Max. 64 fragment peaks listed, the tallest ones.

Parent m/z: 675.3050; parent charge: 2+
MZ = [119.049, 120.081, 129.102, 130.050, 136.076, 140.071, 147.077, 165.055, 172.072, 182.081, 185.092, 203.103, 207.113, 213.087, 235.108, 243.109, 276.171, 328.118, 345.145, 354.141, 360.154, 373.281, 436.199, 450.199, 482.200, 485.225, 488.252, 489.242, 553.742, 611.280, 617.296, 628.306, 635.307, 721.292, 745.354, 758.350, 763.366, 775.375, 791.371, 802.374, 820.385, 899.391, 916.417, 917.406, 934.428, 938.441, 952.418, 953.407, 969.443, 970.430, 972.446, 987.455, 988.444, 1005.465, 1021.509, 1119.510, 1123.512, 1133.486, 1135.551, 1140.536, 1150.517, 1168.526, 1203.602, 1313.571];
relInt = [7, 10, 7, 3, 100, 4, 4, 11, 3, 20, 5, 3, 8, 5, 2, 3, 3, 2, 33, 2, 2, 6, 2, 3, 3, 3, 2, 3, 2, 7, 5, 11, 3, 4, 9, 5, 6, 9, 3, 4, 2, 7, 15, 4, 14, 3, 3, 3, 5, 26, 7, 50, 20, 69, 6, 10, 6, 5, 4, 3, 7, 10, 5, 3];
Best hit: ETFKEQGNAYY
Conf.: 99%
PTMs: none; Calculated mass: 1348.5935 Da; Precursor mass error: +1.4 ppm; Explained intensity: 70%; Backbone bonds with an ion: 8 of 10; From protein: DnaJ homolog subfamily C member 7 (DNAJC7, Q99615); Location: 29-39; Protein's organism: Homo sapiens; Precursor neutral mass: 1348.595 Da; Order taken from the database: E1-T2, K4-E5
Peak labels: imm. F 120.081, imm. Y 136.076, GN internal 172.072, y1 182.081, a2 203.103, AY-CO internal 207.113, b2-H2O 213.087, AY internal 235.108, GNA internal 243.109, FK internal 276.171, y2 345.145, b3-H2O 360.154, b4-H2O 488.252, b5-H2O 617.296, b5 635.307, b6-H2O 745.354, b6 763.366, b7-H2O 802.374, b7 820.385, b8-H2O 916.417, b8-NH3 917.406, b8 934.428, y8 972.446, b9-H2O 987.455, b9-NH3 988.444, b9 1005.465, y9 1119.510, a10 1140.536, b10-H2O 1150.517, b10 1168.526

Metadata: Biological source: Homo sapiens. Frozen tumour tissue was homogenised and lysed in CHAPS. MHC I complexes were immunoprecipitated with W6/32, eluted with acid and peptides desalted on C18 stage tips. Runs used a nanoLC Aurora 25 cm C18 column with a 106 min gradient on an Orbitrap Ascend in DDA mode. Recorded for this sample: material: primary tumor tissue (colon); clinical group: colorectal adenocarcinoma; extract: HLA class I peptides (W6/32 immunoprecipitation). The experiment did not involve protease digestion of the sample. Instrument = Orbitrap Ascend.